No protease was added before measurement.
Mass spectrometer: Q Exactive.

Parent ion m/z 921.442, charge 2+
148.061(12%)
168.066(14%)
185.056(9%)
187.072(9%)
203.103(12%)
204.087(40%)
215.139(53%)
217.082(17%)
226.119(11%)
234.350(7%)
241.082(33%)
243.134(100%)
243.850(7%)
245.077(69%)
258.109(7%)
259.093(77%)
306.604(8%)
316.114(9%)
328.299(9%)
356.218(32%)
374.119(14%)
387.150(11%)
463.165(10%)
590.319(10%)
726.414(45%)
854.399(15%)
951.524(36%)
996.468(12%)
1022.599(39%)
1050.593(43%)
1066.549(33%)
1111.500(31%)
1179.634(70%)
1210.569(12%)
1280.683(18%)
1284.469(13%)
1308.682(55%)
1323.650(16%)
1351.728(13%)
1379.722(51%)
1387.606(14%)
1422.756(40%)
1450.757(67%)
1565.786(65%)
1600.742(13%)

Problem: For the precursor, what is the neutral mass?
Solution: Mass (neutral) 1840.869 Da, computed as (m/z − 1.00728) × 2.

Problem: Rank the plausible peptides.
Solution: IELVDRPQVEEAADEE
ID confidence: very high, 99%
Close rivals: none

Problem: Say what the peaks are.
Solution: {"y1": 148.061, "int AD": 187.072, "a2": 215.139, "int DE-CO": 217.082, "int PQ": 226.119, "b2": 243.134, "int DE": 245.077, "int AAD": 258.109, "y2-H2O": 259.093, "int ADE": 316.114, "b3": 356.218, "y3-H2O": 374.119, "int EAAD": 387.150, "y4": 463.165, "b10 2+": 590.319, "b6": 726.414, "b8": 951.524, "a9": 1022.599, "b9": 1050.593, "b10": 1179.634, "a11": 1280.683, "b11": 1308.682, "a12": 1351.728, "b12": 1379.722, "y12": 1387.606, "a13": 1422.756, "b13": 1450.757, "b14": 1565.786}

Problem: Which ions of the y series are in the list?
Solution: y1, y4 and y12.

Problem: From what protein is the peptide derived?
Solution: Large ribosomal subunit protein bL17 (rplQ, Q2A5E4, Francisella tularensis), residues 130 to 145.

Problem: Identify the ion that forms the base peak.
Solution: For m/z 243.134, the assignment is b2: the first 2 residues (IE), charge 1+.

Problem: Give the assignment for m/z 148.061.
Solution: m/z 148.061 is identified as y1, representing the last residue (E), charge 1+.